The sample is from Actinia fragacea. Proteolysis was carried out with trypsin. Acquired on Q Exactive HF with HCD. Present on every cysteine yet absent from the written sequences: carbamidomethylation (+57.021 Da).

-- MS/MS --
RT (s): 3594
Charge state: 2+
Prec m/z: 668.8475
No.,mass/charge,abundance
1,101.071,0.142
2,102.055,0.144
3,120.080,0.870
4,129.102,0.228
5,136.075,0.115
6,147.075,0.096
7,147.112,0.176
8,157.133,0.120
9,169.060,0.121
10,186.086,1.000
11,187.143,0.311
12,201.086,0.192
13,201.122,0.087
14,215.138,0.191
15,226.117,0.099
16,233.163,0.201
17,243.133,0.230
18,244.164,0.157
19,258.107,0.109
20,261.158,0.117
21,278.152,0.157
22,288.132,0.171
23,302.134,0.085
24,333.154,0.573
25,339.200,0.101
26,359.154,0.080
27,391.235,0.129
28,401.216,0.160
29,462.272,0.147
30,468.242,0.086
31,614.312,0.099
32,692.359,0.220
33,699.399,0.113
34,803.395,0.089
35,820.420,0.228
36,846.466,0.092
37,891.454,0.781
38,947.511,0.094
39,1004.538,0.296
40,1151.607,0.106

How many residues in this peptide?
It has 12 residues.

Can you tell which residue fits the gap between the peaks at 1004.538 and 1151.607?
It works out to 147.069, which fits phenylalanine (F) (residue mass 147.068).

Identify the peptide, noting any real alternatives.
ANFLAQTEALMK [99%]

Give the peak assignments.
186.086 b2+ | 120.080 immonium F | 891.454 y8+ | 333.154 b3+ | 1004.538 y9+ | 129.102 y1-H2O+ | 820.420 y7+ | 692.359 y6+ | 233.163 internal FL-CO | 201.086 internal EA | 147.112 y1+ | 278.152 y2+ | 462.272 y4+ | 102.055 immonium E | 101.071 immonium Q | 391.235 y3+ | 169.060 b2-NH3+ | 261.158 internal FL | 1151.607 y10+ | 803.395 y7-NH3+ | 302.134 internal TEA | 359.154 internal QTE

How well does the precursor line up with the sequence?
The expected m/z is 668.8501, making the error -3.9 ppm.

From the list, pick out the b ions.
b2 and b3.